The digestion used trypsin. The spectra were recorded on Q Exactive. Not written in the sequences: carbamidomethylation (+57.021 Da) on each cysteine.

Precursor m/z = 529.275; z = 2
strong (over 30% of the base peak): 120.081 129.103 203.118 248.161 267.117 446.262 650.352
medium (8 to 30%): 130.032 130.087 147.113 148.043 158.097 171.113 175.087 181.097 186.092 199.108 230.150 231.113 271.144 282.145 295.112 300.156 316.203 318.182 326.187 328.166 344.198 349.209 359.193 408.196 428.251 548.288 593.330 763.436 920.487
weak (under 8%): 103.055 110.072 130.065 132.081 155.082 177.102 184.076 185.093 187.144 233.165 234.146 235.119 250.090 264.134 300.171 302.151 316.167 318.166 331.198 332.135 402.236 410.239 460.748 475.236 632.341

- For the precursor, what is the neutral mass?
  Multiplying (m/z − 1.00728) by 2 gives a neutral mass of 1056.535 Da.

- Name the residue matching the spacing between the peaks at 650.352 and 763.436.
  It works out to 113.084, which fits leucine or isoleucine (L/I) (residue mass 113.084).

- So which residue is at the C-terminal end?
  Lysine (K)

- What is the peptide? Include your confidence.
  1. M[Oxidation]FLGFPTTK, high

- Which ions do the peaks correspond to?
  Imm-F 120.081, y1-H2O 129.103, y1-NH3 130.087, y1 147.113, internal LG 171.113, internal PT-H2O 181.097, internal PT 199.108, y2-H2O 230.150, b2-CH4SO 231.113, y2 248.161, a2 267.117, internal PTT-H2O 282.145, b2 295.112, internal PTT 300.156, internal GFP 302.151, internal FLG 318.182, y3-H2O 331.198, b3-CH4SO 344.198, y3 349.209, b3 408.196, y4-H2O 428.251, y4 446.262, b5-CH4SO 548.288, y5 593.330, y6-H2O 632.341, y6 650.352, y7 763.436

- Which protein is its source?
  Hemoglobin subunit alpha (HBA, P01958), residues 33 to 41; it is shared, with other genes numbering 2.

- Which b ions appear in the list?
  b2 and b3.

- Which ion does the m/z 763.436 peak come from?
  That's y7 at m/z 763.436, in other words the last 7 residues (LGFPTTK), charge 1+.